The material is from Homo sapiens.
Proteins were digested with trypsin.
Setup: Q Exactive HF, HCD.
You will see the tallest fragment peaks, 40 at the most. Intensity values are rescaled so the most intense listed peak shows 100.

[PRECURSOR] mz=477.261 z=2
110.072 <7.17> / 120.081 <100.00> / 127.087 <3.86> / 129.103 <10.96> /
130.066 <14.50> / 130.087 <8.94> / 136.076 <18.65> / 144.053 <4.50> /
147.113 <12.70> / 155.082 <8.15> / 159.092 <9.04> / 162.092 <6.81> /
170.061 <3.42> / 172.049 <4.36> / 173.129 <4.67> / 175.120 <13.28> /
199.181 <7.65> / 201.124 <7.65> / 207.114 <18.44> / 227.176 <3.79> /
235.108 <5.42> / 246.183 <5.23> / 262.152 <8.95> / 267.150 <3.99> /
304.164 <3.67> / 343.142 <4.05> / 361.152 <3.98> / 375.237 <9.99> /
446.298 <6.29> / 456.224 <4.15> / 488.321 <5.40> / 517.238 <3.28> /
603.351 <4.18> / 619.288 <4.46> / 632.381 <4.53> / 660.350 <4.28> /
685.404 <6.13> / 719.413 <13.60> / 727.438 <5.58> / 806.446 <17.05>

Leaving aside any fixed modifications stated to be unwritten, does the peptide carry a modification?
No reportable modification.

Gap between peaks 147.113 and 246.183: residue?
It works out to 99.070, which fits valine (V) (residue mass 99.068).

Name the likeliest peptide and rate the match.
- FSSWSLVK [99%]

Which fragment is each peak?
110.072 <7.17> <none> / 120.081 <100.00> <F immonium> / 127.087 <3.86> <none> / 129.103 <10.96> <y1-H2O> /
130.066 <14.50> <none> / 130.087 <8.94> <y1-NH3> / 136.076 <18.65> <none> / 144.053 <4.50> <none> /
147.113 <12.70> <y1> / 155.082 <8.15> <none> / 159.092 <9.04> <W immonium> / 162.092 <6.81> <none> /
170.061 <3.42> <none> / 172.049 <4.36> <none> / 173.129 <4.67> <internal SL-CO> / 175.120 <13.28> <none> /
199.181 <7.65> <none> / 201.124 <7.65> <internal SL> / 207.114 <18.44> <a2> / 227.176 <3.79> <none> /
235.108 <5.42> <b2> / 246.183 <5.23> <y2> / 262.152 <8.95> <none> / 267.150 <3.99> <none> /
304.164 <3.67> <none> / 343.142 <4.05> <internal SSW-H2O> / 361.152 <3.98> <internal SSW> / 375.237 <9.99> <none> /
446.298 <6.29> <y4> / 456.224 <4.15> <none> / 488.321 <5.40> <none> / 517.238 <3.28> <none> /
603.351 <4.18> <none> / 619.288 <4.46> <none> / 632.381 <4.53> <y5> / 660.350 <4.28> <none> /
685.404 <6.13> <none> / 719.413 <13.60> <y6> / 727.438 <5.58> <none> / 806.446 <17.05> <y7>